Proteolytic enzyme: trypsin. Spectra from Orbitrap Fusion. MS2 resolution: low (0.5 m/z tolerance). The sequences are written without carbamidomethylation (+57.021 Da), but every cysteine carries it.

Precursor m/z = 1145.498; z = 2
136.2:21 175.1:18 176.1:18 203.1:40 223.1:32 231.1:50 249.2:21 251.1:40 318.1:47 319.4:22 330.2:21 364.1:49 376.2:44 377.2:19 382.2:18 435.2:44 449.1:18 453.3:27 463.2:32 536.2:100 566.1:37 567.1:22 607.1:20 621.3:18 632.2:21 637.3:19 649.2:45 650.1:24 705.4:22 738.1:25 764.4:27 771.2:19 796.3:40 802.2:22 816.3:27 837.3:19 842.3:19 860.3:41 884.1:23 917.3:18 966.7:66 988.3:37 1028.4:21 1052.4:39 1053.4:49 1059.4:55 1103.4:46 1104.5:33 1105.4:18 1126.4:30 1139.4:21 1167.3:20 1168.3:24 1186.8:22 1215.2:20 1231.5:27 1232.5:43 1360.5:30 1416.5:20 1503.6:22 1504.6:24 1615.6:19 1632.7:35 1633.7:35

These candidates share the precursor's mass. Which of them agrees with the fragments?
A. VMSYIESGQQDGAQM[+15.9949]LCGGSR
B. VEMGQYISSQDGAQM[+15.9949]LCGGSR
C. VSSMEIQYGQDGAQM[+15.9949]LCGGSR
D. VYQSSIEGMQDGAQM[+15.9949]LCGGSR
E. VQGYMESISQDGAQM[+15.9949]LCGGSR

(A)

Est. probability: 99%
Fragment annotation:
| m/z | ion |
|---|---|
| 175.1 | y1+ |
| 376.2 | y4+ |
| 536.2 | y5+ |
| 649.2 | y6+ |
| 796.3 | y7+ |
| 1052.4 | y10+ |
| 1167.3 | y11+ |
| 231.1 | b2+ |
| 318.1 | b3+ |
| 632.2 | y6-NH3+ |
| 463.2 | b4-H2O+ |
| 705.4 | b6-H2O+ |
| 203.1 | a2+ |
| 453.3 | a4+ |
| 136.2 | imm(Y) |
| 650.1 | y6+ M+1 |